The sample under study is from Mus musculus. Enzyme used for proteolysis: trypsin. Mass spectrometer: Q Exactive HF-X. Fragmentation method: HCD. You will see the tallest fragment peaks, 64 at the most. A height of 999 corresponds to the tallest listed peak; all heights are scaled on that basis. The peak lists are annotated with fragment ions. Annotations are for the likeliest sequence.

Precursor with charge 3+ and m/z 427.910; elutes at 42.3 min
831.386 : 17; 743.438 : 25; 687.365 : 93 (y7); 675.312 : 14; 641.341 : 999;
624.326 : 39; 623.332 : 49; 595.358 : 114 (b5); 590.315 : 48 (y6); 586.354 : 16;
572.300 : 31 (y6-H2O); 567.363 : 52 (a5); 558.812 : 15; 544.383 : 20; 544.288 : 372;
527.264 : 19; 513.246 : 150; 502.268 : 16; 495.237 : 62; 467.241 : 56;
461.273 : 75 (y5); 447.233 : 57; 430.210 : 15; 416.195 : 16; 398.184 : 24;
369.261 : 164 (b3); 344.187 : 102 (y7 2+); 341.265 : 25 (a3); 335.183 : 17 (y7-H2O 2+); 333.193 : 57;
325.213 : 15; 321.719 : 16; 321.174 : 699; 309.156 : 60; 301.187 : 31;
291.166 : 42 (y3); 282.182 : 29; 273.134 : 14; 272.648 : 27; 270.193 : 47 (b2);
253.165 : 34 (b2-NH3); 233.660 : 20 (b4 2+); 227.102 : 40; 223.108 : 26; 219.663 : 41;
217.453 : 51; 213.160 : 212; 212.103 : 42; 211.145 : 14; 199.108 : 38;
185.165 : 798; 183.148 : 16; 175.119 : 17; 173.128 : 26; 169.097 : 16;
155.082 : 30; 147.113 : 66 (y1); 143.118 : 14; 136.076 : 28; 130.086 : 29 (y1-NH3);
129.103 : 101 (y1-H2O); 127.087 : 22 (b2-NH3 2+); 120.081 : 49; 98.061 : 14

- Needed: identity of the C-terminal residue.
  Lysine, symbol K.

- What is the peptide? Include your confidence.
  LRVPEPEGLGSK (very high)

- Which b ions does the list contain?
  b2, b3, b4 and b5.

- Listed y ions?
  y1, y3, y5, y6 and y7.

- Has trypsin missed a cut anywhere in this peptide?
  Yes, 1; the enzyme did not cut after R2.